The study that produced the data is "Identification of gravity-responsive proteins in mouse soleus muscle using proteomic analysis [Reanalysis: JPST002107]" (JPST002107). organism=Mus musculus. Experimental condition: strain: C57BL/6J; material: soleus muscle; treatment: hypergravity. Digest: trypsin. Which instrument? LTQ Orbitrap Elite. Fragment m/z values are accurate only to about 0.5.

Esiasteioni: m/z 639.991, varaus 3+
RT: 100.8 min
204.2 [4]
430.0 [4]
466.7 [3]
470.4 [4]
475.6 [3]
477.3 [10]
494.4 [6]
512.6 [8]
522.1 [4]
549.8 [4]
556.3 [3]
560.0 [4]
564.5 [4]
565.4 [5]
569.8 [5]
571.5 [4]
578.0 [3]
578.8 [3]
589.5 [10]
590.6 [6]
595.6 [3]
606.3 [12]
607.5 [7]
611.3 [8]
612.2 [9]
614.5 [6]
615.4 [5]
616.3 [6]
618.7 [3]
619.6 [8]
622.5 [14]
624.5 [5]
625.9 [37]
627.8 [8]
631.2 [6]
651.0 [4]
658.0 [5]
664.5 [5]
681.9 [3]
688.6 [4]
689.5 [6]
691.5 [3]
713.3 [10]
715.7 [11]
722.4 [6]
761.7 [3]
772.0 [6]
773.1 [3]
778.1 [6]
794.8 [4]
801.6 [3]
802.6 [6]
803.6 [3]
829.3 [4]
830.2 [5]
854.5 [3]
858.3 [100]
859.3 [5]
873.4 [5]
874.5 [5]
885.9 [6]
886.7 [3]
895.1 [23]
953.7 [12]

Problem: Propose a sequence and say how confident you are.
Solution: (carb)-C(cam)GDLEEELKIVTNNLK [85%]; or another sequence or form [15%]

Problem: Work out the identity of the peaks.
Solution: 204.2 (b1), 477.3 (y12^3+), 589.5 (y5), 651.0 (y11^2+), 715.7 (y12^2+ or b12^2+), 772.0 (y13^2+), 801.6 (y7), 858.3 (y15^2+ or b7-H2O)

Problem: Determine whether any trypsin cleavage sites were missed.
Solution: Number missed: 1, directly after K9.

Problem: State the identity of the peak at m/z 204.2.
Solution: The m/z 204.2 peak is b1, meaning the first residue (C), charge 1+.

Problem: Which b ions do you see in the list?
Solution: b1.

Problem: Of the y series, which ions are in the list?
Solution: y5, y7, y11, y12 and y13.